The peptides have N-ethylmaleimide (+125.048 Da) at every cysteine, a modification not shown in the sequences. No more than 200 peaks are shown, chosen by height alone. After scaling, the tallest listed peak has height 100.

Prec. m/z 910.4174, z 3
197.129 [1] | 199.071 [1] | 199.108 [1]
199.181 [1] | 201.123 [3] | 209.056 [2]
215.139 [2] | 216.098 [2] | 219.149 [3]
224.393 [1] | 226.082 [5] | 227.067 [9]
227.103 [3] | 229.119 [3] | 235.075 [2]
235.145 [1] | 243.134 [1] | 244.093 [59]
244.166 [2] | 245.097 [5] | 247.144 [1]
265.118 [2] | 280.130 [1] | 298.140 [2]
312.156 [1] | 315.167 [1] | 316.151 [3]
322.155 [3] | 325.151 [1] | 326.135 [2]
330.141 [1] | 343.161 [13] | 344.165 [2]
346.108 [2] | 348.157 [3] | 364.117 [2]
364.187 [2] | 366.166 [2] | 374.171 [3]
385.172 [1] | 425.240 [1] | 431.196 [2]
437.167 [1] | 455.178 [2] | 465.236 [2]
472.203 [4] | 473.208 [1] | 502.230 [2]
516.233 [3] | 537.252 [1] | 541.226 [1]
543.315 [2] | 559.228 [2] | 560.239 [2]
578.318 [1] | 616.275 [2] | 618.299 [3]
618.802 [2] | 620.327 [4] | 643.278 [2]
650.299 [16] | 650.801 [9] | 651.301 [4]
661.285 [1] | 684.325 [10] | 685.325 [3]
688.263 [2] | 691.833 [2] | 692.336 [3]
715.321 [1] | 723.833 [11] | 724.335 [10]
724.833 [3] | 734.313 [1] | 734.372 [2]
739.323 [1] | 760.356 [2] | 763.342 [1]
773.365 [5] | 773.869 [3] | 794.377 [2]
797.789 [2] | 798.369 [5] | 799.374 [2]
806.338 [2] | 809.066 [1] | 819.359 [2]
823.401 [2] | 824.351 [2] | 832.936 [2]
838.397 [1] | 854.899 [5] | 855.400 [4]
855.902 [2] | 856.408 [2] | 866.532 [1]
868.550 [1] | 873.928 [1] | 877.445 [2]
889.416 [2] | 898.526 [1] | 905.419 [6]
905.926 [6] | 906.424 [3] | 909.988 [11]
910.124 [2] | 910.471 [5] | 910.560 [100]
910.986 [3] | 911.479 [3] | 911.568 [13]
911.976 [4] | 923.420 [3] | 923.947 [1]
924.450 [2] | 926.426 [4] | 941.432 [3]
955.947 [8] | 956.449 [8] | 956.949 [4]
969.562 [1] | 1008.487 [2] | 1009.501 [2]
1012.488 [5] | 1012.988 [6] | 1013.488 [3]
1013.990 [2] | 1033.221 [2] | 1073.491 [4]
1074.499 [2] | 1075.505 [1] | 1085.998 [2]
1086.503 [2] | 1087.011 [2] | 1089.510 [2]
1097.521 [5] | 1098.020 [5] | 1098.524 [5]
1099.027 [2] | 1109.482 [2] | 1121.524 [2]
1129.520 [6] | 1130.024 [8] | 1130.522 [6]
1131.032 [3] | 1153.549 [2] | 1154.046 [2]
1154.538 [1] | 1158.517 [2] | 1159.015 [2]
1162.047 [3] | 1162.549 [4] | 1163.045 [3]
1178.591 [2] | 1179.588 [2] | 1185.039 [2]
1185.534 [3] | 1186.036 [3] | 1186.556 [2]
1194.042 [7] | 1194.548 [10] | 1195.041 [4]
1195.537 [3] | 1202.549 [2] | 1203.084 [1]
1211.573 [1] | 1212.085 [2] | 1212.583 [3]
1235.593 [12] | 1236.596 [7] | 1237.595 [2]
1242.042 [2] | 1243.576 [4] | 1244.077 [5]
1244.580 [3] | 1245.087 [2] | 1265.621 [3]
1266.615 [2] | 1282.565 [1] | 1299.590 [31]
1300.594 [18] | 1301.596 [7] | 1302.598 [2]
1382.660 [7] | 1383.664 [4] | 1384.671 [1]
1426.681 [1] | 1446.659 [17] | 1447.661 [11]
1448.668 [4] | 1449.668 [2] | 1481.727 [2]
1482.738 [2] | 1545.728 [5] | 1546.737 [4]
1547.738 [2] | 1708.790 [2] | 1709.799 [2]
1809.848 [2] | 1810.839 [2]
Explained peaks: 322.16 [y2 +M(ox)R], 516.23 [y4 +GH], 684.33 [y6 +PA], 798.37 [y7 +N], 926.43 [y8 +Q], 1073.49 [y9 +F], 537.25 [y9^2], 1299.59 [y11 +PE], 650.30 [y11^2], 1446.66 [y12 +F], 723.83 [y12^2], 1545.73 [y13 +V], 773.37 [y13^2], 1708.79 [y14 +Y], 854.90 [y14^2], 1809.85 [y15 +T], 905.42 [y15^2], 955.95 [y16^2 +T], 1012.49 [y17^2 +L], 1086.00 [y18^2 +M(ox)], 1129.52 [y19^2 +S], 1194.04 [y20^2 +E], 1243.58 [y21^2 +V], 244.09 [b2 +DQ], 343.16 [b3 +V], 472.20 [b4 +E], 819.36 [b7 +SM(ox)L], 620.33 [y6-CH4SO], 734.37 [y7-CH4SO], 1009.50 [y9-CH4SO], 1235.59 [y11-CH4SO], 1282.57 [y11-NH3], 618.30 [y11-CH4SO^2], 1382.66 [y12-CH4SO], 691.83 [y12-CH4SO^2], 715.32 [y12-NH3^2], 1481.73 [y13-CH4SO], 923.95 [y16-CH4SO^2], 1097.52 [y19-CH4SO^2], 1162.05 [y20-CH4SO^2], 1185.04 [y20-H2O^2], 1211.57 [y21-CH4SO^2], 226.08 [b2-H2O], 227.07 [b2-NH3], 325.15 [b3-H2O], 326.14 [b3-NH3], 455.18 [b4-NH3], 541.23 [b5-H2O], 688.26 [b6-H2O], 856.41 [b8-CH4SO], 216.10 [a2], 315.17 [a3], 197.13 [int(LT-H2O)], 199.11 [int(PE-CO)], 201.12 [int(VE-CO)], 215.14 [int(LT)], 219.15 [int(VF-CO)], 227.10 [int(PE)], 229.12 [int(VE)], 235.08 [int(SM(ox))], 247.14 [int(VF)], 265.12 [int(TY)], 298.14 [int(VES-H2O)], 316.15 [int(VES)], 346.11 [int(ESM(ox)-H2O)], 348.16 [int(SM(ox)L)], 364.12 [int(ESM(ox))], 364.19 [int(TYV)], 366.17 [int(TTY)], 374.17 [int(FPE)], 465.24 [int(TTYV)], 502.23 [int(PEFQ)], 616.28 [int(PEFQN)], 245.10 [b2 isotope], 344.17 [b3 isotope], 473.21 [b4 isotope], 618.80 [y11-CH4SO^2 isotope], 650.80 [y11^2 isotope], 651.30 [y11^2 2nd isotope], 685.33 [y6 isotope], 692.34 [y12-CH4SO^2 isotope], 724.34 [y12^2 isotope], 724.83 [y12^2 2nd isotope], 773.87 [y13^2 isotope], 799.37 [y7 isotope], 855.40 [y14^2 isotope], 855.90 [y14^2 2nd isotope], 905.93 [y15^2 isotope], 906.42 [y15^2 2nd isotope], 924.45 [y16-CH4SO^2 isotope], 956.45 [y16^2 isotope], 956.95 [y16^2 2nd isotope], 1012.99 [y17^2 isotope], 1013.49 [y17^2 2nd isotope], 1013.99 [y17^2 3rd isotope], 1074.50 [y9 isotope], 1075.51 [y9 2nd isotope], 1086.50 [y18^2 isotope], 1087.01 [y18^2 2nd isotope], 1098.02 [y19-CH4SO^2 isotope], 1098.52 [y19-CH4SO^2 2nd isotope], 1099.03 [y19-CH4SO^2 3rd isotope], 1130.02 [y19^2 isotope], 1130.52 [y19^2 2nd isotope], 1131.03 [y19^2 3rd isotope], 1162.55 [y20-CH4SO^2 isotope], 1163.05 [y20-CH4SO^2 2nd isotope], 1185.53 [y20-H2O^2 isotope], 1186.04 [y20-H2O^2 2nd isotope], 1194.55 [y20^2 isotope], 1195.04 [y20^2 2nd isotope], 1195.54 [y20^2 3rd isotope], 1236.60 [y11-CH4SO isotope], 1237.60 [y11-CH4SO 2nd isotope], 1244.08 [y21^2 isotope], 1244.58 [y21^2 2nd isotope], 1245.09 [y21^2 3rd isotope], 1300.59 [y11 isotope], 1301.60 [y11 2nd isotope], 1302.60 [y11 3rd isotope], 1383.66 [y12-CH4SO isotope], 1384.67 [y12-CH4SO 2nd isotope], 1447.66 [y12 isotope], 1448.67 [y12 2nd isotope], 1449.67 [y12 3rd isotope], 1482.74 [y13-CH4SO isotope], 1546.74 [y13 isotope], 1547.74 [y13 2nd isotope], 1709.80 [y14 isotope], 1810.84 [y15 isotope]
Top hit: DQVESM(ox)LTTYVFPEFQNPAGHM(ox)R
Certainty: 99%
Modified residues: oxidation on M6 and oxidation on M22
Molecular formula: C119H177N31O39S2
Precursor mass error: +1.5 ppm
Cleavages seen: 17 of 22
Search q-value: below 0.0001
Protein: GH01576p (msk, Q86NK4)
Organism: Drosophila melanogaster
Precursor neutral mass: 2728.230 Da
Stretches of unproven order: D1-Q2, P13-E14, P18-A19, G20-H21, M22-R23

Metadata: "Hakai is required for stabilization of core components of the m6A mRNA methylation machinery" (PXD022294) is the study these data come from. Sample source (organism): Drosophila melanogaster. Conditions of this sample: strain: S2R+; material: cells; genotype: control knockdown (lacZ dsRNA). The proteins were cleaved with trypsin. Run on Q Exactive Plus, fragmented with HCD.